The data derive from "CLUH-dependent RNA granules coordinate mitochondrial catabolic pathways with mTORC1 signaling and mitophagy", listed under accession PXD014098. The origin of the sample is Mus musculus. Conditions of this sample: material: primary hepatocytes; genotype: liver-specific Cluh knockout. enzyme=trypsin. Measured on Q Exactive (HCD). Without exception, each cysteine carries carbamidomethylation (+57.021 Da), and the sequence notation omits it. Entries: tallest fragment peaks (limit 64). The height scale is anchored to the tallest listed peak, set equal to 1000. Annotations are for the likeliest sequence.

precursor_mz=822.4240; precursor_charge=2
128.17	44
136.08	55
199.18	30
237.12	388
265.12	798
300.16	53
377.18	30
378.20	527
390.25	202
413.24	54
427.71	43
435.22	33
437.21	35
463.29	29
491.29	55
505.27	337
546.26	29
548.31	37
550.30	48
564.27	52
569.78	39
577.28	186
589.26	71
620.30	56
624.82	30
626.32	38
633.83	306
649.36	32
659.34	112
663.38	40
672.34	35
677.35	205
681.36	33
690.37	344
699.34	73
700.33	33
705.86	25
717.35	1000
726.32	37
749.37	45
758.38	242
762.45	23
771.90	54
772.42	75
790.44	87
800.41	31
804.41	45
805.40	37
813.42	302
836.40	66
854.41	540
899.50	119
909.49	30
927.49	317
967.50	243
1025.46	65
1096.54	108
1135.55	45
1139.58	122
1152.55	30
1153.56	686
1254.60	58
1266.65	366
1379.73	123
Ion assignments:
- immonium Y, 136.08
- a2, 237.12
- b2, 265.12
- internal IGE, 300.16
- b3, 378.20
- y3, 390.25
- internal IIGE, 413.24
- y7++, 427.71
- internal GELH, 437.21
- a4, 463.29
- b4, 491.29
- y4, 505.27
- b5, 548.31
- y10++, 577.28
- y5, 620.30
- y11-H2O++, 624.82
- y11++, 633.83
- a6, 649.36
- b6-H2O, 659.34
- b6, 677.35
- y12-H2O++, 681.36
- y12++, 690.37
- y6-H2O, 699.34
- y6-NH3, 700.33
- b12++, 705.86
- y6, 717.35
- b13++, 749.37
- y13++, 771.90
- b7, 790.44
- precursor-H2O++, 813.42
- y7-H2O, 836.40
- y7, 854.41
- a8, 899.50
- b8-H2O, 909.49
- b8, 927.49
- y8, 967.50
- y9, 1096.54
- y10-H2O, 1135.55
- b10, 1139.58
- y10, 1153.56
- b11, 1254.60
- y11, 1266.65
- y12, 1379.73
Peptide candidates:
1. TYIIGELHPDDRSK 99%
PTMs: none
Theoretical neutral mass: 1642.8315 Da
Cleavages seen: 13 of 13
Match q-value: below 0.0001
Species: Mus musculus
Observed mass: 1642.833 Da